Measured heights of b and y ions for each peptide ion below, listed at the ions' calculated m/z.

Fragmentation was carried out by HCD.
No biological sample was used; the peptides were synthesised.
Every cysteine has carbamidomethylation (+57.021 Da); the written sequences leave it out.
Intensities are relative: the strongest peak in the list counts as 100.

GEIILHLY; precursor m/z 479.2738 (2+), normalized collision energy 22
182.081	8 <y1>
187.071	59 <b2>
295.165	7 <y2>
300.155	45 <b3>
329.700	3 <y5 2+>
386.242	54 <y6 2+>
413.239	13 <b4>
432.224	21 <y3>
450.763	1 <y7 2+>
526.324	2 <b5>
545.308	62 <y4>
658.392	100 <y5>
663.382	7 <b6>
771.476	86 <y6>
776.466	8 <b7>

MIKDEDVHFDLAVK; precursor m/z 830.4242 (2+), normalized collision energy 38
147.113	100 <y1>
245.132	25 <b2>
246.181	61 <y2>
317.218	33 <y3>
430.302	43 <y4>
484.729	12 <b8 2+>
488.254	17 <b4>
545.329	29 <y5>
615.777	62 <b10 2+>
617.296	6 <b5>
672.319	6 <b11 2+>
692.398	44 <y6>
708.362	23 <y12 2+>
732.323	16 <b6>
829.457	54 <y7>
831.392	14 <b7>
928.525	24 <y8>
968.451	21 <b8>
1172.595	15 <y10>
1230.546	12 <b10>
1287.622	34 <y11>
1414.667	7 <b12>
1415.717	25 <y12>

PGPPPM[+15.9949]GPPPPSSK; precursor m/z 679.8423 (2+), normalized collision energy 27
147.113	4 <y1>
155.081	9 <b2>
234.145	2 <y2>
252.134	5 <b3>
349.187	5 <b4>
418.230	3 <y4>
505.752	2 <y10 2+>
515.282	4 <y5>
554.279	13 <y11 2+>
593.275	2 <b6>
602.805	100 <y12 2+>
612.335	3 <y6>
631.316	12 <y13 2+>
650.297	2 <b7>
709.388	4 <y7>
766.409	4 <y8>
844.402	2 <b9>
1010.498	7 <y10>
1107.550	12 <y11>

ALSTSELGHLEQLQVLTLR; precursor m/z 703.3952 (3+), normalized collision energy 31
175.119	15 <y1>
185.128	69 <b2>
251.671	1 <y4 2+>
272.160	11 <b3>
288.203	8 <y2>
365.235	1 <y6 2+>
389.251	25 <y3>
421.777	1 <y7 2+>
502.335	45 <y4>
569.791	1 <b11 2+>
589.283	2 <b6>
601.403	43 <y5>
633.820	3 <b12 2+>
675.399	24 <y11 2+>
690.362	2 <b13 2+>
702.367	1 <b7>
703.909	20 <y12 2+>
729.462	39 <y6>
754.391	1 <b14 2+>
759.388	1 <b8>
760.451	18 <y13 2+>
824.973	11 <y14 2+>
842.546	21 <y7>
860.467	4 <b16 2+>
868.489	33 <y15 2+>
896.447	2 <b9>
910.991	2 <b17 2+>
919.013	24 <y16 2+>
962.529	100 <y17 2+>
970.604	19 <y8>
1009.531	2 <b10>
1019.071	2 <y18 2+>
1099.647	30 <y9>
1138.574	5 <b11>
1212.731	24 <y10>
1266.632	5 <b12>
1349.790	5 <y11>
1379.717	2 <b13>
1406.811	12 <y12>
1507.775	1 <b14>
1519.896	2 <y13>

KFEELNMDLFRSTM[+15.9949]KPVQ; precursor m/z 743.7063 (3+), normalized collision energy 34
147.076	100 <y1>
246.145	10 <y2>
276.171	14 <b2>
343.198	35 <y3>
405.213	6 <b3>
471.293	6 <y4>
534.256	3 <b4>
611.834	3 <y10 2+>
647.340	4 <b5>
712.356	4 <b11 2+>
734.868	5 <y12 2+>
761.383	3 <b6>
791.889	3 <y13 2+>
806.395	7 <b13 2+>
806.408	7 <y7>
848.431	7 <y14 2+>
879.913	7 <b14 2+>
912.953	2 <y15 2+>
943.961	4 <b15 2+>
977.474	5 <y16 2+>
1007.450	6 <b8>
1042.021	3 <b17 2+>
1051.008	3 <y17 2+>